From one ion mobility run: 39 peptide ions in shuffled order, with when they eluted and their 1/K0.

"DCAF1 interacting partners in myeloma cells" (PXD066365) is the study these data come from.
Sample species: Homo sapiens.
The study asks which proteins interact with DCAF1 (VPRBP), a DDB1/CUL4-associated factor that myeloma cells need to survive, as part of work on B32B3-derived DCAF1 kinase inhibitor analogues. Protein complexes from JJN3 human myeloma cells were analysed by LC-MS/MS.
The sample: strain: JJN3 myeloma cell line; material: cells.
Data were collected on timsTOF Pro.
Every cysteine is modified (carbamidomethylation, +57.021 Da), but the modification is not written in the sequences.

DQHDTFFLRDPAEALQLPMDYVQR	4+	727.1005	105.7	0.858
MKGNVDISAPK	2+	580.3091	37.7	0.903
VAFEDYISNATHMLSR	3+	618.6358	99.6	0.892
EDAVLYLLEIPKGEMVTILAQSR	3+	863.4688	114.1	0.973
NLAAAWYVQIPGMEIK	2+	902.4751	105.7	1.118
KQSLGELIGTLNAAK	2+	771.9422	77.9	0.991
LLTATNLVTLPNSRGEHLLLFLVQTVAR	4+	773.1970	112.4	0.949
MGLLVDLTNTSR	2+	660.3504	87.2	0.934
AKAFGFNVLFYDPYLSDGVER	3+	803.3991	106.8	0.944
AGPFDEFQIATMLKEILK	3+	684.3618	115.7	0.930
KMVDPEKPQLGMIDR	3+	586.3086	57.8	0.860
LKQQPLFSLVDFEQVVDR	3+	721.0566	104.6	0.909
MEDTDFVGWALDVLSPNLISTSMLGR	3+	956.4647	118.9	1.023
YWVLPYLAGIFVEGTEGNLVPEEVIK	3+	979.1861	118.9	1.056
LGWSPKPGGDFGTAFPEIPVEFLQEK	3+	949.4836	108.4	0.992
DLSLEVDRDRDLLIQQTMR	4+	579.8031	91.7	0.826
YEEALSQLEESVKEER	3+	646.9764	78.1	0.897
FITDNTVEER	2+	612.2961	50.4	0.904
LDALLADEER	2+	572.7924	60.4	0.897
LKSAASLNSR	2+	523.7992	12.6	0.850
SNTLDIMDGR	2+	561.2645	60.4	0.854
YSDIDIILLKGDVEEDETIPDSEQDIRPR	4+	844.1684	96.3	0.980
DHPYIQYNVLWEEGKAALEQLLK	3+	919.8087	114.6	0.982
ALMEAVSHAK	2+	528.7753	37.3	0.871
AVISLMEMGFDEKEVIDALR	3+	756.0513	109.6	0.998
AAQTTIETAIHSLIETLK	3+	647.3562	110.7	0.855
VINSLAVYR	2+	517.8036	86.1	0.849
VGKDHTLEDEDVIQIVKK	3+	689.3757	59.9	0.951
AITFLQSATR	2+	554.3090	65.1	0.850
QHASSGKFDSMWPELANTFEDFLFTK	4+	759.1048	113.2	0.969
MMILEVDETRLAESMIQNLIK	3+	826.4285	116.1	1.055
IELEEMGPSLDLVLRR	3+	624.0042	97.6	0.893
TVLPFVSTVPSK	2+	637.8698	82.2	0.928
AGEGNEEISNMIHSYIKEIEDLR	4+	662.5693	110.4	0.903
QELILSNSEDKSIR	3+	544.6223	53.1	0.857
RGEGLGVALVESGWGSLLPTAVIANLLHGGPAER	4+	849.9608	117.4	1.048
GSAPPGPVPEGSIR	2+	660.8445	49.9	0.922
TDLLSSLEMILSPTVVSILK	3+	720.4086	119.1	0.996
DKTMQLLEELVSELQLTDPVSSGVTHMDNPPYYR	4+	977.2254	117.3	1.040